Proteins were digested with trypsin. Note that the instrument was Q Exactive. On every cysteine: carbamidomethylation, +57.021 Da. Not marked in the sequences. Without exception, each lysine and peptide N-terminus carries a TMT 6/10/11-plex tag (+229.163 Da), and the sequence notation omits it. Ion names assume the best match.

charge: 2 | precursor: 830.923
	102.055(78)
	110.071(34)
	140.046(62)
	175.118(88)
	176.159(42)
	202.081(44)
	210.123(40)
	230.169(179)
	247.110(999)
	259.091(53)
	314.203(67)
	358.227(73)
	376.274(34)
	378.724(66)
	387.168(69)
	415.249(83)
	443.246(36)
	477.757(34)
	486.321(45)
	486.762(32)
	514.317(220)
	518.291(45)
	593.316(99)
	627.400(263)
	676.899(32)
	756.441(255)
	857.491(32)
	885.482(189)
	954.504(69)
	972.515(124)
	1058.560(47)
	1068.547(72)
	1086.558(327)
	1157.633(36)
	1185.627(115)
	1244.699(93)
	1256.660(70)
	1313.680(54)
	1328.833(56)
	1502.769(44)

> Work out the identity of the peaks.
imm(E) at 102.055; internal-SN at 202.081; cleaved tag at 230.169; y(2) at 247.110; internal-EE at 259.091; y(4)-H2O at 387.168; b(2) at 415.249; a(3) at 486.321; b(3) at 514.317; b(4) at 627.400; b(5) at 756.441; a(6) at 857.491; b(6) at 885.482; b(7)-H2O at 954.504; b(7) at 972.515; a(8) at 1058.560; b(8)-H2O at 1068.547; b(8) at 1086.558; a(9) at 1157.633; b(9) at 1185.627; b(10) at 1256.660; b(11) at 1313.680

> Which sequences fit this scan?
GQVLEESNVAGTPM
Probability correct: 0.99
Could also be: none close